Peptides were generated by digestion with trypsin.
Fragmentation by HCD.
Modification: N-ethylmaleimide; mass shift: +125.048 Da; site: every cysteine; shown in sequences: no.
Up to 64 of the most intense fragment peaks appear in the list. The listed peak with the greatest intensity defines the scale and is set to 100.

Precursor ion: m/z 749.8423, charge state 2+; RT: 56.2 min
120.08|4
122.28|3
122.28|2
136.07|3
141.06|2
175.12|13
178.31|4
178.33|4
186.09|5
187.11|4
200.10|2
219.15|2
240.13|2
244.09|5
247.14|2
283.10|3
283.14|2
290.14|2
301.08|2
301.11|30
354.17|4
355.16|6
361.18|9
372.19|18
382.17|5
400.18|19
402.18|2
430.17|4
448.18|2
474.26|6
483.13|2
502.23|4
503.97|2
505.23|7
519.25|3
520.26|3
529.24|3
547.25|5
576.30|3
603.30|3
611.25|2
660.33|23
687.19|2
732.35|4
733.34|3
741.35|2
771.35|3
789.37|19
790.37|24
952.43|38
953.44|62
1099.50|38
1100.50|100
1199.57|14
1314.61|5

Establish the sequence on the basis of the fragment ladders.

Precursor neutral mass is 1497.670 Da (m/z 749.8423, charge state 2+).

The y-ion series, read from the C-terminus, with a start of 19.018 (water plus a proton):
y1 175.12: +156.10 = R
y2 290.14: +115.02 = D
y3 361.18: +71.04 = A
y4 474.26: +113.08 = L/I
y5 603.30: +129.04 = E
y6 660.33: +57.03 = G
y7 789.37: +129.04 = E
y8 952.43: +163.06 = Y
y9 1099.50: +147.07 = F
Last y ion to MH+: 399.18 = a stretch of undetermined residues

b series, read from the N-terminus, starting from a proton (1.007):
b(n) 186.09: +185.08 = a gap that may be A + N, or G + Q (this step gives no order)
b(n) 301.11: +115.02 = D
b(n) 400.18: +99.07 = V
b(n) 547.25: +147.07 = F

Result: [185.08 Da]DVFYEGELADR, incomplete where a mass is shown. Any L could be I.

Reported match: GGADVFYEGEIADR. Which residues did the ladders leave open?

185.08 Da is GGA, whose residues add up to 185.080.
Its calculated mass is 1497.674 Da, and the precursor gives 1497.670.

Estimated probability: 99%
Annotation: y8 = 952.43, y9 = 1099.50, b4 = 301.11, y6 = 660.33, b5 = 400.18, y7 = 789.37, a5 = 372.19, y1 = 175.12, y3 = 361.18, y4 = 474.26, b3 = 186.09, b6 = 547.25, int GAD = 244.09, b5-H2O = 382.17, Imm-F = 120.08, b6-H2O = 529.24, a6 = 519.25, y7-H2O = 771.35, y5 = 603.30, Imm-Y = 136.07, b4-H2O = 283.10, int VF-CO = 219.15, y2 = 290.14, int VF = 247.14